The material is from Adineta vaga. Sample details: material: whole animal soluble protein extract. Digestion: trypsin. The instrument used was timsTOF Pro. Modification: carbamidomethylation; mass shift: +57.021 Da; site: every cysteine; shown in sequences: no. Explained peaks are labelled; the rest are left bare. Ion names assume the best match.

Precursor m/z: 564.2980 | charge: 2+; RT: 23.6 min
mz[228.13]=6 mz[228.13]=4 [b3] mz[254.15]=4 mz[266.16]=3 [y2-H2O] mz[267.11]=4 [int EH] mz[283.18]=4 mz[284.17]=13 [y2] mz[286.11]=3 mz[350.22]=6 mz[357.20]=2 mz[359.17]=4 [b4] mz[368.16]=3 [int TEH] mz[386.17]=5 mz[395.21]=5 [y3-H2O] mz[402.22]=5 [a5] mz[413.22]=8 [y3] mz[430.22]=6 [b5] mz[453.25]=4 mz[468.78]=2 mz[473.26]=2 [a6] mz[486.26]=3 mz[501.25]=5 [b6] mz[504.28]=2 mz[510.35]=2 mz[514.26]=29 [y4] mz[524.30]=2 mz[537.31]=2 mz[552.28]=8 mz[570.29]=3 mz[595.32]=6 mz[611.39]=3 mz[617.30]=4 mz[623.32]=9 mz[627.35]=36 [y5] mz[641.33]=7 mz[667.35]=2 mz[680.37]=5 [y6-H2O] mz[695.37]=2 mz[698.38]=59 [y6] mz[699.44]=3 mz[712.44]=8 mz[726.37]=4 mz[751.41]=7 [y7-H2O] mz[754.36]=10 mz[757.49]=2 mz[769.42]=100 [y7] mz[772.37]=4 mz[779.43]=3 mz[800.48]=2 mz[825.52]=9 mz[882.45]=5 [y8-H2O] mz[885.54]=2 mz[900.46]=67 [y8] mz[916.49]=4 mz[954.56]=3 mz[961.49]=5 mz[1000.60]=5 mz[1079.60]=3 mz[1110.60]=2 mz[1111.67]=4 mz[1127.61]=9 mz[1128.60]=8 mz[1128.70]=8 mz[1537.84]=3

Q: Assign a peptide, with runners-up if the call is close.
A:
1. AGVMAAITEHK	0.99

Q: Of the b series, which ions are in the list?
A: b3, b4, b5 and b6.

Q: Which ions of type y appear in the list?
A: y2, y3, y4, y5, y6, y7 and y8.

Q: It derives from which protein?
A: Uncharacterized protein (XAT740_LOCUS51930, A0A816D5C0, Adineta ricciae), residues 93 to 103.